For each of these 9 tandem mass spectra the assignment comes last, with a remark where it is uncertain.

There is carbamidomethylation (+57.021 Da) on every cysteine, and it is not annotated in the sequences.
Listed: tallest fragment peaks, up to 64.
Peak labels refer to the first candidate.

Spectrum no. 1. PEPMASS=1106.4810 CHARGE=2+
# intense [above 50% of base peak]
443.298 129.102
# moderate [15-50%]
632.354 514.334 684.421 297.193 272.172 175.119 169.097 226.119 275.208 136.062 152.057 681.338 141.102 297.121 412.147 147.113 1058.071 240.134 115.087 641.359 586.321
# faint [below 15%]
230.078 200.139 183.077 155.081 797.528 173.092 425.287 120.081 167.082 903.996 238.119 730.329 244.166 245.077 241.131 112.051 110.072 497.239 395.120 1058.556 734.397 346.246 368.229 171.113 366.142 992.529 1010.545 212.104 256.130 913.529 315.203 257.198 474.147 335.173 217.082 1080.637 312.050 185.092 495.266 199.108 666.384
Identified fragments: 443.298 is y4; 129.102 is y1-H2O; 514.334 is y5; 297.193 is internal PAK; 275.208 is y2; 297.121 is b3-H2O; 412.147 is b4-H2O; 147.113 is y1; 240.134 is internal APA; 183.077 is b2-H2O; 797.528 is y8; 173.092 is a2; 425.287 is y4-H2O; 346.246 is y3; 368.229 is internal APAK; 257.198 is y2-H2O; 474.147 is internal NDED; 1080.637 is y11-H3PO4
Proposed sequence: EANDEDNDEDS[Phospho]VLGLAPAKK at M+2
Certainty: strong, 90%
Not ruled out: -
Matched intensity: 41%; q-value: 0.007; Species: Neurospora crassa; Precursor neutral mass: 2210.947 Da (M+2 peak)

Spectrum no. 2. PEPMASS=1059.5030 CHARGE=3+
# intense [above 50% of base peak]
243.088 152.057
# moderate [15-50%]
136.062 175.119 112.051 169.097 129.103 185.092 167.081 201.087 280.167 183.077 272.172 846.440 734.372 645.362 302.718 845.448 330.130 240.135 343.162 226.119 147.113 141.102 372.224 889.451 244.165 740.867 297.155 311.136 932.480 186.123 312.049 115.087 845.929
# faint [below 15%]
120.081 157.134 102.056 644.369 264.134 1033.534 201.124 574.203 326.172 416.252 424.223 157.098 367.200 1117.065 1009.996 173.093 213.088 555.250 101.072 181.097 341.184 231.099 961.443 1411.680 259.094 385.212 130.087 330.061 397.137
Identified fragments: 175.119 is y1; 845.448 is y8; 889.451 is y18-H3PO4++; 740.867 is y15-H3PO4++; 311.136 is b4-H2O; 932.480 is y9; 845.929 is y17-H3PO4++; 1033.534 is y10; 424.223 is b5-H2O; 1117.065 is y23-H3PO4++; 101.072 is Q immonium
Proposed sequence: GSPSLSTSQPSSAISPLS[Phospho]PSGHTSPSTLSANR at M+1
Certainty: moderate, 75%
Not ruled out: GSPSLSTSQPSSAISPLSPS[Phospho]GHTSPSTLSANR at M+1 [very weak, 10%]; other [very weak, 15%]
The peaks do not settle the modification site.
Species: Neurospora crassa; Precursor neutral mass: 3175.487 Da (M+1 peak)

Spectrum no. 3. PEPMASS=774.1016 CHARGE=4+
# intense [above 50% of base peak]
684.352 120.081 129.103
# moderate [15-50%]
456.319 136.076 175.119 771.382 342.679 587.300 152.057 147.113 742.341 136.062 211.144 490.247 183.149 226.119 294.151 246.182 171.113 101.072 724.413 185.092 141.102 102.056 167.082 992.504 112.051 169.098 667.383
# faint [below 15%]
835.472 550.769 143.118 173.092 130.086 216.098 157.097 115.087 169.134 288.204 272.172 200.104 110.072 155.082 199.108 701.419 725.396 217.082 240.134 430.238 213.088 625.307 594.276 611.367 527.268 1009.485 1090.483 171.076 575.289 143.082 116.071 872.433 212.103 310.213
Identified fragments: 684.352 is y6; 129.103 is b2++; 136.076 is Y immonium; 175.119 is y1; 771.382 is y7; 342.679 is y6++; 587.300 is y5; 490.247 is y4; 294.151 is y5++; 101.072 is Q immonium; 102.056 is E immonium; 550.769 is y10++; 872.433 is y8
Proposed sequence: KKSISDLSEDSY[Phospho]AQSATTNNTSPPPSMR at M+1
Certainty: very weak, 15%
Not ruled out: KKS[Phospho]ISDLSEDSYAQSATTNNTSPPPSMR at M+1 [very weak, 15%]; KKSIS[Phospho]DLSEDSYAQSATTNNTSPPPSMR at M+1 [very weak, 15%]; KKSISDLSEDSYAQS[Phospho]ATTNNTSPPPSMR at M+1 [very weak, 10%]; other [weak, 45%]
The peaks do not settle the modification site.
Precursor neutral mass: 3092.377 Da (M+1 peak)

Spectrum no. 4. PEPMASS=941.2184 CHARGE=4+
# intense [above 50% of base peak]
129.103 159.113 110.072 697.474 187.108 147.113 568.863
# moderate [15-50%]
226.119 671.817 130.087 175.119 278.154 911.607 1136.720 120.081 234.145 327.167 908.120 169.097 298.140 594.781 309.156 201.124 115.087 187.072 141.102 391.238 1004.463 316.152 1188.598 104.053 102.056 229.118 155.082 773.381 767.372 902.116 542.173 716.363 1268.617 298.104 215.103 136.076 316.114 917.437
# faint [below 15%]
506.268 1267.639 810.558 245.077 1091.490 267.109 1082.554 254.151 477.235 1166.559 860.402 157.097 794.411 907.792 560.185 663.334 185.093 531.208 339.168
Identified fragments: 159.113 is a2; 697.474 is y6; 187.108 is b2; 568.863 is y10++; 175.119 is y1; 911.607 is y8; 1136.720 is y10; 327.167 is internal PQT; 169.097 is b2-H2O; 298.140 is b3-H2O; 309.156 is internal PQT-H2O; 316.152 is b3; 104.053 is M immonium; 102.056 is E immonium; 298.104 is internal EGE-H2O; 316.114 is internal EGE; 810.558 is y7
Proposed sequence: SVEGEEDIVDVTMGNTGSAKPTAS[Phospho]PAPQTLPALLKR at M+2
Certainty: very weak, 20%
Not ruled out: SVEGEEDIVDVT[Phospho]MGNTGSAKPTASPAPQTLPALLKR at M+2 [very weak, 10%]; SVEGEEDIVDVTMGNTGS[Phospho]AKPTASPAPQTLPALLKR at M+2 [very weak, 10%]; SVEGEEDIVDVTMGNT[Phospho]GSAKPTASPAPQTLPALLKR at M+2 [very weak, 10%]; other [weak, 50%]
The peaks do not settle the modification site.
Precursor neutral mass: 3760.844 Da (M+2 peak)

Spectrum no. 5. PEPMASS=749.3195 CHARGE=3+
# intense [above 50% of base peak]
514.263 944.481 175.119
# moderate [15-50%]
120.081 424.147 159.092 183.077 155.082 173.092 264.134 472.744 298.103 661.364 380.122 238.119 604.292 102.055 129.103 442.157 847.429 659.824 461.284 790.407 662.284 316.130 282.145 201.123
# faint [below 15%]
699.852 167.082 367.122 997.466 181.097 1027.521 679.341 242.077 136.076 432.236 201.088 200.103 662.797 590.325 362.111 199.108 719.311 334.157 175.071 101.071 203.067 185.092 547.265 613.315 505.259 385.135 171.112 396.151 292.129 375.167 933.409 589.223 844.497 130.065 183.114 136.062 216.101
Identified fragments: 514.263 is y10-H3PO4++; 944.481 is y9; 175.119 is y1; 120.081 is F immonium; 159.092 is W immonium; 183.077 is b2-H2O; 155.082 is internal PG; 173.092 is a2; 472.744 is y9++; 298.103 is b3-H2O; 661.364 is y6; 380.122 is internal PTT[Phospho]; 102.055 is a1; 442.157 is b5-H2O; 847.429 is y8; 461.284 is y4; 790.407 is y7; 316.130 is internal WE; 181.097 is internal PT-H2O; 1027.521 is y10-H3PO4; 201.088 is b2; 590.325 is y5; 362.111 is internal PTT[Phospho]-H2O; 199.108 is internal PT; 334.157 is internal FW; 175.071 is internal DS-CO; 203.067 is internal DS; 613.315 is y12-H3PO4++; 385.135 is b4-H2O; 171.112 is internal PT-CO; 292.129 is internal SGF; 589.223 is b6-H2O
Proposed sequence: EADSGFWEPTT[Phospho]PGEAEASKR at M+1
Certainty: very strong, 98%
Not ruled out: -
Matched intensity: 64%; Species: Neurospora crassa; Precursor neutral mass: 2244.937 Da (M+1 peak)

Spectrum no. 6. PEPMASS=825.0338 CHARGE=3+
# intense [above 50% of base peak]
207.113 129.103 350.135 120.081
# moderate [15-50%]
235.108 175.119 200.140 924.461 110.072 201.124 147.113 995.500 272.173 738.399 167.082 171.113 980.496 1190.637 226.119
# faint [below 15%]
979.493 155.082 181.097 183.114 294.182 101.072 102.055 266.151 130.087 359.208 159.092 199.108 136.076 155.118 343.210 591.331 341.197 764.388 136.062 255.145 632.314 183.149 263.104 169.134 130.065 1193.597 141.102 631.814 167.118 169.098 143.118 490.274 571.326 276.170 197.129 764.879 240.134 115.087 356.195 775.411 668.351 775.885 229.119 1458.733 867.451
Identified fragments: 207.113 is a2; 350.135 is b3; 120.081 is F immonium; 235.108 is b2; 175.119 is y1; 200.140 is internal AK; 924.461 is y8; 201.124 is internal IS; 995.500 is y9; 272.173 is y2; 738.399 is y6; 171.113 is internal PT-CO; 181.097 is internal PT-H2O; 183.114 is internal IS-H2O; 102.055 is E immonium; 199.108 is internal PT; 343.210 is y3; 591.331 is y5; 255.145 is y2-NH3; 632.314 is y12-H3PO4++ M+1; 263.104 is internal FD; 169.134 is internal PV-CO; 1193.597 is y11; 141.102 is internal AP-CO; 631.814 is y12-H3PO4++; 169.098 is internal AP; 490.274 is y4; 197.129 is internal PV; 229.119 is internal DI; 1458.733 is y14-H3PO4; 867.451 is y7
Proposed sequence: SFDISAKS[Phospho]PVS[Phospho]PTAGEFTFAPR at M+1
Certainty: moderate, 80%
Not ruled out: SFDIS[Phospho]AKSPVS[Phospho]PTAGEFTFAPR at M+1 [very weak, 15%]
The peaks do not settle the modification site.
Species: Neurospora crassa; Precursor neutral mass: 2472.080 Da (M+1 peak)

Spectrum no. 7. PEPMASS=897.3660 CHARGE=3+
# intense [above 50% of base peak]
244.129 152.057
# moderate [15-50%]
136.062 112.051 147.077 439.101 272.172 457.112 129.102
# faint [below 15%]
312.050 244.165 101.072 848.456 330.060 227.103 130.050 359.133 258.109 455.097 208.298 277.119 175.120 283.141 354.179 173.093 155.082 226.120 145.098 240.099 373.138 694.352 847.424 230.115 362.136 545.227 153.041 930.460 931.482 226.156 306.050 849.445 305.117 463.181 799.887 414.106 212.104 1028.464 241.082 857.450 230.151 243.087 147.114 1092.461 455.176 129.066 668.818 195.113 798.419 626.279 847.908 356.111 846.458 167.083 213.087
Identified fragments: 244.129 is y2; 147.077 is y1; 101.072 is Q immonium; 227.103 is y2-NH3; 130.050 is y1-NH3; 283.141 is b3-H2O; 354.179 is y3-H2O; 173.093 is b2; 155.082 is b2-H2O; 226.120 is y2-H2O; 145.098 is a2; 373.138 is internal QED; 545.227 is b5; 930.460 is y8; 129.066 is y1-H2O; 626.279 is b6-H2O
Proposed sequence: ATQEDVEM[Oxidation]ANNDT[Phospho]DQETKAEQPQ at M+2
Certainty: weak, 45%
Not ruled out: ATQEDVEM[Oxidation]ANNDTDQET[Phospho]KAEQPQ at M+2 [very weak, 10%]; other [weak, 45%]
The peaks do not settle the modification site.
Precursor neutral mass: 2689.076 Da (M+2 peak)

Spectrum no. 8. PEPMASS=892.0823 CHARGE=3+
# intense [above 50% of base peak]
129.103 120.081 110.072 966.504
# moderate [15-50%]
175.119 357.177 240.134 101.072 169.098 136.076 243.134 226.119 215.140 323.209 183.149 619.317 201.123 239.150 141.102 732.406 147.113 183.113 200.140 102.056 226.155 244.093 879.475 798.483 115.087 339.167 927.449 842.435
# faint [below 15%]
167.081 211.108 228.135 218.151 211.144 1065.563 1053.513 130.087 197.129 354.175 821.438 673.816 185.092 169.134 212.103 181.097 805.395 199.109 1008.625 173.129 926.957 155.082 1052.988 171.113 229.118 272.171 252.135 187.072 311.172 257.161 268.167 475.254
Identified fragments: 120.081 is F immonium; 110.072 is H immonium; 966.504 is y8; 175.119 is y1; 357.177 is b3; 101.072 is Q immonium; 136.076 is Y immonium; 243.134 is b2; 215.140 is a2; 619.317 is y5; 732.406 is y6; 102.056 is E immonium; 879.475 is y7; 339.167 is b3-H2O; 1065.563 is y9; 673.816 is b12-H3PO4++; 926.957 is y16-H3PO4++; 1052.988 is y18-H3PO4++
Proposed sequence: LENLHDNRNS[Phospho]GNYVSFLSQTQR at M+2
Certainty: very strong, 98%
Not ruled out: -
Matched intensity: 41%; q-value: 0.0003; Species: Neurospora crassa; Precursor neutral mass: 2673.225 Da (M+2 peak)

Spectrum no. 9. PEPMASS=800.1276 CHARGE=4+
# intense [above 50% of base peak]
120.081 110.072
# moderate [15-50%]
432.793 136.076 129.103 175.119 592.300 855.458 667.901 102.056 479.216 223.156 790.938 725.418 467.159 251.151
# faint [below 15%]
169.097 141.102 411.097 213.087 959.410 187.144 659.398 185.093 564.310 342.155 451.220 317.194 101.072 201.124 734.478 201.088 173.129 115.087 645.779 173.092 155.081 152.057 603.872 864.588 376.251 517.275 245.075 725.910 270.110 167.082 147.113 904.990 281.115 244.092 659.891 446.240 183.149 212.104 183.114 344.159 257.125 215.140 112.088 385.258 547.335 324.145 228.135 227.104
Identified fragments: 120.081 is F immonium; 110.072 is H immonium; 432.793 is y7++; 175.119 is y1; 592.300 is b5; 855.458 is y14++; 667.901 is y11++; 102.056 is E immonium; 479.216 is b4; 223.156 is internal HI-CO; 790.938 is y13++; 725.418 is y12++; 251.151 is internal HI; 659.398 is y11-NH3++; 564.310 is a5; 342.155 is b3; 451.220 is a4; 101.072 is Q immonium; 734.478 is y6-NH3; 645.779 is b12-H3PO4++; 603.872 is y10++; 864.588 is y7; 376.251 is y6++; 904.990 is y15++; 244.092 is internal DQ; 112.088 is R-NH3 immonium; 385.258 is y3; 547.335 is y9++; 324.145 is b3-H2O; 228.135 is internal LN
Proposed sequence: GFHHIPS[Phospho]NTDSDVEMDQLNDIPLRPIR at M+1
Certainty: weak, 45%
Not ruled out: GFHHIPSNT[Phospho]DSDVEMDQLNDIPLRPIR at M+1 [very weak, 30%]; GFHHIPSNTDS[Phospho]DVEMDQLNDIPLRPIR at M+1 [very weak, 25%]
The peaks do not settle the modification site.
Species: Neurospora crassa; Precursor neutral mass: 3196.481 Da (M+1 peak)

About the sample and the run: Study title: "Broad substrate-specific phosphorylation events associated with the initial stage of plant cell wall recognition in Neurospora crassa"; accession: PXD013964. organism=Neurospora crassa. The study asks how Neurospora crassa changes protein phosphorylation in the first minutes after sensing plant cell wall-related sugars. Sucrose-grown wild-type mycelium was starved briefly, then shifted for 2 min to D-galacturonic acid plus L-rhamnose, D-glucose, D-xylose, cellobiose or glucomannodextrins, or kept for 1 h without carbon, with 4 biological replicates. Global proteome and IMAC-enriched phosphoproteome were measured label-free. Cleavage enzyme: trypsin. Instrument: Q Exactive.